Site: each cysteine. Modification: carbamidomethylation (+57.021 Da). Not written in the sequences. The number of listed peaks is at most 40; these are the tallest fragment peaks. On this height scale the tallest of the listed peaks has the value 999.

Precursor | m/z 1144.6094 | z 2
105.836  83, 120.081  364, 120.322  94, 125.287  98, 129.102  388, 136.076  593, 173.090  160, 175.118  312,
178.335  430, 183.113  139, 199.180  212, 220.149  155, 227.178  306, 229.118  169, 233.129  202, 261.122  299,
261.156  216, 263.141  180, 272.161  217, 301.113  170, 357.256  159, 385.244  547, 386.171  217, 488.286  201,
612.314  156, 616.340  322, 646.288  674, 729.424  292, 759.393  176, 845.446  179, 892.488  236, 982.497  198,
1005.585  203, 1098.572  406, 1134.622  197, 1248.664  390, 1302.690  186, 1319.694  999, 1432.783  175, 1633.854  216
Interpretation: ILVEEASNIANELYLGAVVDR
Posterior probability: 99%
Molecular formula: C101H166N26O34
Intensity explained: 46%
Bond coverage: 12 of 20
Protein match: Succinate--CoA ligase [ADP-forming] subunit beta (sucC, Q9KQB5)
Residues: 96-116
Species: Vibrio cholerae
Measured neutral mass: 2287.204 Da
Order taken from the database: V3-A6, S7-N8, G16-A17, V18-D20
Marked peaks: [(1319.694, "y12"), (136.076, "immonium Y"), (1248.664, "y11"), (616.340, "y6"), (175.118, "y1"), (227.178, "b2"), (729.424, "y7"), (892.488, "y8"), (1633.854, "y15"), (199.180, "a2"), (1005.585, "y9"), (488.286, "y4"), (1134.622, "y10"), (1302.690, "y12-NH3"), (1432.783, "y13"), (229.118, "int VE")]

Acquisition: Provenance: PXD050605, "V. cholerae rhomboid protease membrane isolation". The material is from Vibrio cholerae O1 biovar El Tor str. N16961. The sample: strain: N16961; material: membrane fraction; fraction: gel band 10. For digestion, trypsin was used. The mass spectrometer was Orbitrap Fusion Lumos.